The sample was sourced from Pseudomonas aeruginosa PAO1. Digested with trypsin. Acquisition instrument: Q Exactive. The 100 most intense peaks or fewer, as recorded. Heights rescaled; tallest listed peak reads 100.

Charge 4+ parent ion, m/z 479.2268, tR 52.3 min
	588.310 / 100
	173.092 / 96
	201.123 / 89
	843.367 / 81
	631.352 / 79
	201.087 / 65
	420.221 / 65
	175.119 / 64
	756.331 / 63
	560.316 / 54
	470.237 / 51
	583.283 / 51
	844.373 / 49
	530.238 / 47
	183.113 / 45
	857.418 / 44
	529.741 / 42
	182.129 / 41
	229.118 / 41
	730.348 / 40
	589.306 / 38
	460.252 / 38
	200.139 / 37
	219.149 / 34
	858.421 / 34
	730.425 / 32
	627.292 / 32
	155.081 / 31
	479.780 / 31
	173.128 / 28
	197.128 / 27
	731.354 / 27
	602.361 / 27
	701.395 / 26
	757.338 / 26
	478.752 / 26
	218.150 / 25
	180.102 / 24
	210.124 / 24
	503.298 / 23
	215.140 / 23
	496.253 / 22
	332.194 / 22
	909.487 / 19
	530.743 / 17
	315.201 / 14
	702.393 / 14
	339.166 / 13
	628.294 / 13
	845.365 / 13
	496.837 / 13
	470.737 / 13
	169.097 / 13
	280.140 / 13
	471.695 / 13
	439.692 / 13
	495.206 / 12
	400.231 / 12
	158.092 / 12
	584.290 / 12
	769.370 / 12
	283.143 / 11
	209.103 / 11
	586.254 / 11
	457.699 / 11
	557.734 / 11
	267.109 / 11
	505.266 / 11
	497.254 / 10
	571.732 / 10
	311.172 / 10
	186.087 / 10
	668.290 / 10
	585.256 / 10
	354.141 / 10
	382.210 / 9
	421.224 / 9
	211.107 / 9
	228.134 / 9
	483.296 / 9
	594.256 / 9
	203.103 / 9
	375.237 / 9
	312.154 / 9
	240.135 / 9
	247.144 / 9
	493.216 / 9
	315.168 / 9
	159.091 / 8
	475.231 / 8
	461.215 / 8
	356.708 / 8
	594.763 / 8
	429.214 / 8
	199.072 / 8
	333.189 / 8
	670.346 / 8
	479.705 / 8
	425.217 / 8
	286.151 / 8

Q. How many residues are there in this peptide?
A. 18 residues in total.

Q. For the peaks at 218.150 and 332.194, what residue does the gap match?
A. The observed gap, 114.044, agrees with the residue mass of asparagine (N), 114.043.

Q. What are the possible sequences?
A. AEIM[Oxidation]DYHEHAIGAGANAK [99%]

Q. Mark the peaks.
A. 173.092 -> a2; 186.087 -> internal GAG; 200.139 -> y2-18; 201.087 -> b2; 201.123 -> y2-17; 218.150 -> y2; 315.168 -> y3-17; 332.194 -> y3; 460.252 -> y5; 571.732 -> b9^2+; 588.310 -> y7; 701.395 -> y8; 702.393 -> y8 isotope; 756.331 -> b14^2+; 909.487 -> y10

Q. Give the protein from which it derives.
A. 2-isopropylmalate synthase (leuA, Q9HXK5), residues 491 to 508.

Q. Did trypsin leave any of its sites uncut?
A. No missed cleavages.

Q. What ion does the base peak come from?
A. What appears at m/z 588.310 is y7, namely the last 7 residues (GAGANAK), charge 1+.

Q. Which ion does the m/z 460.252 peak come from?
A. For m/z 460.252, the assignment is y5: the last 5 residues (GANAK), charge 1+.